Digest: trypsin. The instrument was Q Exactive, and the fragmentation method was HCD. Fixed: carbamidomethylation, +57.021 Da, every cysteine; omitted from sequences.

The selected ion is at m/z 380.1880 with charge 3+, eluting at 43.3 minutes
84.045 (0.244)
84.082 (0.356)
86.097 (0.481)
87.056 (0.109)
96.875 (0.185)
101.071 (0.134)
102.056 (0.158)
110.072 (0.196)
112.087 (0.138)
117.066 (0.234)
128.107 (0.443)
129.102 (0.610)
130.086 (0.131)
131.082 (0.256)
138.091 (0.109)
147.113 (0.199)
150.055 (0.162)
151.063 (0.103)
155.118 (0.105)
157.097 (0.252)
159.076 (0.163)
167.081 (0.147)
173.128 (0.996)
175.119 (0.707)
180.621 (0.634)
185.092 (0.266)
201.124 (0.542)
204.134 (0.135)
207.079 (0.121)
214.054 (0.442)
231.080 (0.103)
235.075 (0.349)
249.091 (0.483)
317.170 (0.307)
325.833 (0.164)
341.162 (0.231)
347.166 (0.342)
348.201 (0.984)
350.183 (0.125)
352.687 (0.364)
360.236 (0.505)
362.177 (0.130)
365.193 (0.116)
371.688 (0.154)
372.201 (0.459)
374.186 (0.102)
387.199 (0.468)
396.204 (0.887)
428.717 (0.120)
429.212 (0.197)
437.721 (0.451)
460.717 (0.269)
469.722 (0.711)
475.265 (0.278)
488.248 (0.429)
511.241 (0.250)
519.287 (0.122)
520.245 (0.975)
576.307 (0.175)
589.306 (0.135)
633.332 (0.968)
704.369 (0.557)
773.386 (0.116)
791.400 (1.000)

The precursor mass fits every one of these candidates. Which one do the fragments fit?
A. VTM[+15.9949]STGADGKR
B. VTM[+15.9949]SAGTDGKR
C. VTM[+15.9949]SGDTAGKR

It is B, VTM[+15.9949]SAGTDGKR.

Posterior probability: 0.99
Assigned peaks: imm. K-NH3 (84.082) | imm. R-NH3 (112.087) | int SA-CO (131.082) | int SA (159.076) | a2 (173.128) | y1 (175.119) | y3²⁺ (180.621) | b2 (201.124) | int M[+15.9949]S-CO (207.079) | int TM[+15.9949]-H2O (231.080) | int M[+15.9949]S (235.075) | int TM[+15.9949] (249.091) | y6²⁺ (317.170) | y10³⁺ (347.166) | y7²⁺ (352.687) | y3 (360.236) | precursor-H2O³⁺ (374.186) | y8-H2O²⁺ (387.199) | y8²⁺ (396.204) | y9-CH4SO²⁺ (437.721) | y9-H2O²⁺ (460.717) | y9²⁺ (469.722) | y4 (475.265) | y10-CH4SO²⁺ (488.248) | y10-H2O²⁺ (511.241) | y10²⁺ (520.245) | y5 (576.307) | y6 (633.332) | y7 (704.369) | y8-H2O (773.386) | y8 (791.400)